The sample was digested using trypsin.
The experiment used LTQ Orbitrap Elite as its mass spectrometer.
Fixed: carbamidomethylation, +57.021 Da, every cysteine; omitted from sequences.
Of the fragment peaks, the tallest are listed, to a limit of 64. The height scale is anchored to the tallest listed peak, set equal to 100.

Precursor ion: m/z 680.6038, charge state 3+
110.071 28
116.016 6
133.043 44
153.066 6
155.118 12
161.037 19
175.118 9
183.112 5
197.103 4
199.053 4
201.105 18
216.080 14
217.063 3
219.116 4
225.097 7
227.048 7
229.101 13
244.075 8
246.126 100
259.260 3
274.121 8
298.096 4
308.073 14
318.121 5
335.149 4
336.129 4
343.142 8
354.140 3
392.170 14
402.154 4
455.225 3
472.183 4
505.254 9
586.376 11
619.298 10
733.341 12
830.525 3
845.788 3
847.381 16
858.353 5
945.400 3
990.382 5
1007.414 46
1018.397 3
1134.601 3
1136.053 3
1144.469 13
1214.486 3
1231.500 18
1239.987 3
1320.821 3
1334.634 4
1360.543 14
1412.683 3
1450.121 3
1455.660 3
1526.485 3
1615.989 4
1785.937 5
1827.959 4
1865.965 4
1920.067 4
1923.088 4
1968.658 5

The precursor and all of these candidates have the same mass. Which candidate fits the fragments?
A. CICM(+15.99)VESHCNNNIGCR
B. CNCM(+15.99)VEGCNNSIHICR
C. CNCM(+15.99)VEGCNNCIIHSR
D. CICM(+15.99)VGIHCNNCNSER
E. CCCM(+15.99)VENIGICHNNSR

It is A, CICM(+15.99)VESHCNNNIGCR. Matched b and y ions: 12 for A, 2 for B, 1 for C, 3 for D and 2 for E.

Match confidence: confident
Assigned peaks:
ion	m/z
a2	246.126
y8	1007.414
a1	133.043
H immonium	110.071
y10	1231.500
y7	847.381
y3	392.170
y11	1360.543
int. CM(+15.99)	308.073
y9	1144.469
y6	733.341
y5	619.298
y1	175.118
y4	505.254
b2	274.121
int. SH	225.097
y8-NH3	990.382
y2-NH3	318.121
int. SH-CO	197.103
int. HC	298.096
y2	335.149
int. ESH-H2O	336.129
y10-NH3	1214.486
int. ESH	354.140